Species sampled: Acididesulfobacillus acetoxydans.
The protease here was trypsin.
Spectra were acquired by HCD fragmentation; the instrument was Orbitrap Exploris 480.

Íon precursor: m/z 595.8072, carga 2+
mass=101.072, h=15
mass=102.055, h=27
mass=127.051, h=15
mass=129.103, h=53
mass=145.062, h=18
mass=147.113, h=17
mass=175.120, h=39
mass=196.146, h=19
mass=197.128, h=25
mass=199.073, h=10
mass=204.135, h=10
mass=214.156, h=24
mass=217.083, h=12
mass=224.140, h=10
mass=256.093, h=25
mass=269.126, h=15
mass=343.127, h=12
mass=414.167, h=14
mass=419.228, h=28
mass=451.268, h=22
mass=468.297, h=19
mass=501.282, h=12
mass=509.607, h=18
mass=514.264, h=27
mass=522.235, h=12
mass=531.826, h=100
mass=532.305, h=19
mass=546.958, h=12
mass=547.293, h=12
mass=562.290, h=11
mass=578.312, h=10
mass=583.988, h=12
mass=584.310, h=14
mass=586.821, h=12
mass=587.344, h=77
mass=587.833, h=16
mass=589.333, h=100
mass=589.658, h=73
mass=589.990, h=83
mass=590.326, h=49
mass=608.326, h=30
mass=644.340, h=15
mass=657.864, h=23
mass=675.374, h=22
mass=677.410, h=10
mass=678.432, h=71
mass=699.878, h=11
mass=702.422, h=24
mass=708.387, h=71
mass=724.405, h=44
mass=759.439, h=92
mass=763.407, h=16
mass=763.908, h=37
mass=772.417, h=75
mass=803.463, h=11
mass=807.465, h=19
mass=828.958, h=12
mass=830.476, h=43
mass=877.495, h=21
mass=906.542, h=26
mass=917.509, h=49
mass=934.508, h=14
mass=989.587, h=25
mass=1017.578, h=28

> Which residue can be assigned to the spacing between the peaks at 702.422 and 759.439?
Peak-to-peak difference 57.017; matches glycine (G), residue mass 57.021.

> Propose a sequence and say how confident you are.
GSESAGIGLGSAGK
Confidence in the match: 99%
Other candidates: none close

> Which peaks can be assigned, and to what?
102.055 -> immonium E | 127.051 -> b2-H2O | 129.103 -> y1-H2O | 145.062 -> b2 | 147.113 -> y1 | 204.135 -> y2 | 256.093 -> b3-H2O | 343.127 -> b4-H2O | 414.167 -> b5-H2O | 419.228 -> y5 | 589.333 -> y7 | 702.422 -> y8 | 759.439 -> y9 | 830.476 -> y10 | 917.509 -> y11
Likely interfering peptide: ERVEPLPPVR/2 at m/z 596.35, with 175.120 -> y1 | 468.297 -> y4 | 514.264 -> b4 | 678.432 -> y6 | 724.405 -> b6 | 906.542 -> y8 | 1017.578 -> b9